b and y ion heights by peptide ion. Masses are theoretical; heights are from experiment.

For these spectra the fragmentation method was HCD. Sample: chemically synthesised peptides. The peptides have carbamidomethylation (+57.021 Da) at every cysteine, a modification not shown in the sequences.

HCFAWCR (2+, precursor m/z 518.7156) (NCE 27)
MZ 175.119 INT 100 = y1+; MZ 298.097 INT 630 = b2+; MZ 335.150 INT 40 = y2+
MZ 445.165 INT 60 = b3+; MZ 450.186 INT 110 = y6++; MZ 516.202 INT 60 = b4+
MZ 521.229 INT 120 = y3+; MZ 592.266 INT 260 = y4+; MZ 702.282 INT 40 = b5+
MZ 739.334 INT 860 = y5+; MZ 862.312 INT 40 = b6+; MZ 899.365 INT 1000 = y6+

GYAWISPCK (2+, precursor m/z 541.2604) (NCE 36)
MZ 147.113 INT 40 = y1+; MZ 221.092 INT 420 = b2+; MZ 292.129 INT 160 = b3+
MZ 307.143 INT 240 = y2+; MZ 404.196 INT 1000 = y3+; MZ 478.208 INT 40 = b4+
MZ 491.228 INT 620 = y4+; MZ 604.312 INT 320 = y5+; MZ 790.392 INT 160 = y6+
MZ 861.429 INT 140 = y7+

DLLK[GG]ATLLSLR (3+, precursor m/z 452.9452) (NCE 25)
MZ 175.119 INT 40 = y1+; MZ 229.118 INT 360 = b2+; MZ 244.663 INT 110 = y4++
MZ 288.203 INT 70 = y2+; MZ 292.674 INT 20 = b4++; MZ 301.205 INT 50 = y5++
MZ 342.202 INT 60 = b3+; MZ 351.729 INT 10 = y6++; MZ 375.235 INT 800 = y3+
MZ 378.716 INT 30 = b6++; MZ 435.258 INT 20 = b7++; MZ 488.319 INT 1000 = y4+
MZ 508.317 INT 350 = y8++; MZ 564.859 INT 860 = y9++; MZ 584.340 INT 50 = b4+
MZ 601.403 INT 370 = y5+; MZ 655.377 INT 60 = b5+; MZ 702.451 INT 180 = y6+
MZ 756.425 INT 140 = b6+; MZ 773.488 INT 250 = y7+; MZ 869.509 INT 150 = b7+

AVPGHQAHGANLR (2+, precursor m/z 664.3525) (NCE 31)
MZ 175.119 INT 20 = y1+; MZ 502.263 INT 100 = y9++; MZ 530.305 INT 50 = y5+
MZ 530.773 INT 30 = y10++; MZ 579.300 INT 1000 = y11++; MZ 628.834 INT 20 = y12++
MZ 667.363 INT 70 = y6+; MZ 738.401 INT 70 = y7+; MZ 866.459 INT 70 = y8+
MZ 1060.540 INT 10 = y10+; MZ 1157.592 INT 50 = y11+

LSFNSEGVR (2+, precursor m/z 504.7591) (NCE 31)
MZ 175.119 INT 100 = y1+; MZ 201.123 INT 280 = b2+; MZ 331.209 INT 230 = y3+
MZ 404.701 INT 40 = y7++; MZ 460.251 INT 160 = y4+; MZ 547.283 INT 570 = y5+
MZ 661.326 INT 800 = y6+; MZ 808.395 INT 990 = y7+; MZ 895.427 INT 1000 = y8+

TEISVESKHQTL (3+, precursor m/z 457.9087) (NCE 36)
MZ 132.102 INT 290 = y1+; MZ 231.098 INT 1000 = b2+; MZ 233.150 INT 240 = y2+
MZ 344.182 INT 50 = b3+; MZ 357.201 INT 60 = y6++; MZ 361.208 INT 50 = y3+
MZ 421.722 INT 60 = y7++; MZ 431.214 INT 50 = b4+; MZ 471.256 INT 100 = y8++
MZ 498.267 INT 460 = y4+; MZ 506.259 INT 90 = b9++; MZ 514.772 INT 260 = y9++
MZ 571.314 INT 30 = y10++; MZ 626.362 INT 120 = y5+; MZ 713.394 INT 350 = y6+
MZ 842.437 INT 490 = y7+; MZ 874.452 INT 40 = b8+; MZ 941.505 INT 150 = y8+
MZ 1011.511 INT 90 = b9+; MZ 1028.537 INT 280 = y9+

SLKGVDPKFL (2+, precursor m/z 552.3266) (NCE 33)
MZ 132.102 INT 30 = y1+; MZ 201.123 INT 140 = b2+; MZ 279.170 INT 420 = y2+
MZ 329.218 INT 50 = b3+; MZ 386.240 INT 130 = b4+; MZ 407.265 INT 110 = y3+
MZ 413.245 INT 30 = b8++; MZ 452.269 INT 190 = y8++; MZ 485.308 INT 190 = b5+
MZ 486.779 INT 130 = b9++; MZ 504.318 INT 740 = y4+; MZ 600.335 INT 1000 = b6+
MZ 619.345 INT 60 = y5+; MZ 697.388 INT 30 = b7+; MZ 775.435 INT 230 = y7+
MZ 825.483 INT 170 = b8+; MZ 903.530 INT 150 = y8+